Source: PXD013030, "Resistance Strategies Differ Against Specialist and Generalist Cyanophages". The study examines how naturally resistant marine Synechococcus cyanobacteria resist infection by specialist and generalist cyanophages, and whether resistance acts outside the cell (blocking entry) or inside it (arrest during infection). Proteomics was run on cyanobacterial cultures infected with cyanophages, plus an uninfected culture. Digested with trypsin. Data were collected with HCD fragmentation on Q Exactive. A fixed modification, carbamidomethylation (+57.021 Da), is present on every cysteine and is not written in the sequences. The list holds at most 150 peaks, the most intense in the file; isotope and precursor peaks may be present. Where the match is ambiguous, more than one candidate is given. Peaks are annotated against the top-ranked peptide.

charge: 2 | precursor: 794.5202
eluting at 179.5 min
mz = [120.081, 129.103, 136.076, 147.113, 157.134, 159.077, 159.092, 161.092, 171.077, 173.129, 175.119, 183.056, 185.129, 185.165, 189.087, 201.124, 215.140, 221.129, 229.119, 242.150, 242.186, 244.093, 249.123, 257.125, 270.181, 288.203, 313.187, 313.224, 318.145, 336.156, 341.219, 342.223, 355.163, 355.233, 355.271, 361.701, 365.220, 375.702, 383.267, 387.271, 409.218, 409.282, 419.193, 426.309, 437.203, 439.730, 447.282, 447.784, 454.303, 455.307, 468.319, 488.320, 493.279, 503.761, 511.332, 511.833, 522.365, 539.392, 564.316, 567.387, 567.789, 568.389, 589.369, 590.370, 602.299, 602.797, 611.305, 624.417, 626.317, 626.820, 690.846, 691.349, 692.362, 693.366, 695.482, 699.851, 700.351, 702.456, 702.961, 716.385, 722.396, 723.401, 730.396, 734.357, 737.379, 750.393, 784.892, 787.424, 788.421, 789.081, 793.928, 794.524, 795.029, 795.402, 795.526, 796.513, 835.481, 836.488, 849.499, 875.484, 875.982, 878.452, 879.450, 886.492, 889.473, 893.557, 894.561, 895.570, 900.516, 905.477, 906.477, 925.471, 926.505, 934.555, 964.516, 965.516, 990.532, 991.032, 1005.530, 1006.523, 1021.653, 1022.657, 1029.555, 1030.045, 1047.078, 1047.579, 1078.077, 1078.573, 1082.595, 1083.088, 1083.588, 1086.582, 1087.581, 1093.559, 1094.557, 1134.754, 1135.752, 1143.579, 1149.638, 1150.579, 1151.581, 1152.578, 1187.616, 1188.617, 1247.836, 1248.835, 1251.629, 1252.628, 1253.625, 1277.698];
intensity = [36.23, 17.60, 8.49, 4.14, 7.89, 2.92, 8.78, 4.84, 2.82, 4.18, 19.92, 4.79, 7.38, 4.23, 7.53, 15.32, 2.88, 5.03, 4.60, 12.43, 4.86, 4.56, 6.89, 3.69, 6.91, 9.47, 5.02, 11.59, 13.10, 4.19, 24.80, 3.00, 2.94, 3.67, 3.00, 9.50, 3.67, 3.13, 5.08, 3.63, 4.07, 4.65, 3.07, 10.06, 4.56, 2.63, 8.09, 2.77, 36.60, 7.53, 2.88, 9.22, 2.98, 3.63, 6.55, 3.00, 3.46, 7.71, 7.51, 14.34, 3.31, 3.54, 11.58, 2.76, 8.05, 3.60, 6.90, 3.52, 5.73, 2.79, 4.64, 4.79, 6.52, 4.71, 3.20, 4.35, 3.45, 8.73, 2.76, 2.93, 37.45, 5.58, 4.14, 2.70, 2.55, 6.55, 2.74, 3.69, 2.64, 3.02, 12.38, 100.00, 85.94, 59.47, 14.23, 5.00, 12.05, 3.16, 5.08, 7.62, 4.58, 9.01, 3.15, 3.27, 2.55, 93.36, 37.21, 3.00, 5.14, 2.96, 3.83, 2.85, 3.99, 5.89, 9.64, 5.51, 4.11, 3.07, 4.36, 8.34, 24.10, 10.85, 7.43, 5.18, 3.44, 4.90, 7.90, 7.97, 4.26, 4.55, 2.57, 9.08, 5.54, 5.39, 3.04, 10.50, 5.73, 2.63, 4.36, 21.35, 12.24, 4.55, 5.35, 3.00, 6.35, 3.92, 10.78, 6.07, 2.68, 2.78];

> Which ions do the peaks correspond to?
175.119 [y1], 288.203 [y2], 893.557 [y9], 447.282 [y9^2+], 1021.653 [y10], 511.332 [y10^2+], 624.417 [y12^2+], 702.456 [y14^2+], 185.129 [b2], 242.150 [b3], 341.219 [b4], 454.303 [b5], 567.387 [b6], 695.482 [b7], 157.134 [a2], 313.224 [a4], 426.309 [a5], 539.392 [a6], 794.524 [p^2+], 270.181 [int(LGV)], 355.233 [int(AGLL)], 355.271 [int(LIK)], 383.267 [int(LGVL)], 493.279 [int(PPGAGL)], 342.223 [b4 isotope], 447.784 [y9^2+ isotope], 455.307 [b5 isotope], 511.833 [y10^2+ isotope], 568.389 [b6 isotope], 702.961 [y14^2+ isotope], 795.029 [p^2+ isotope], 795.526 [p^2+ 2nd isotope], 894.561 [y9 isotope], 895.570 [y9 2nd isotope], 1022.657 [y10 isotope]

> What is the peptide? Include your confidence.
ALGVLIKPPGAGLLIR (firm)
Likely also present: DLPPAVGAAWQQQSVLPAEIHR, charge 3, m/z 795.09; its peaks: 229.119 [b2], 722.396 [y6], 835.481 [y7], 1149.638 [y10], 1277.698 [y11]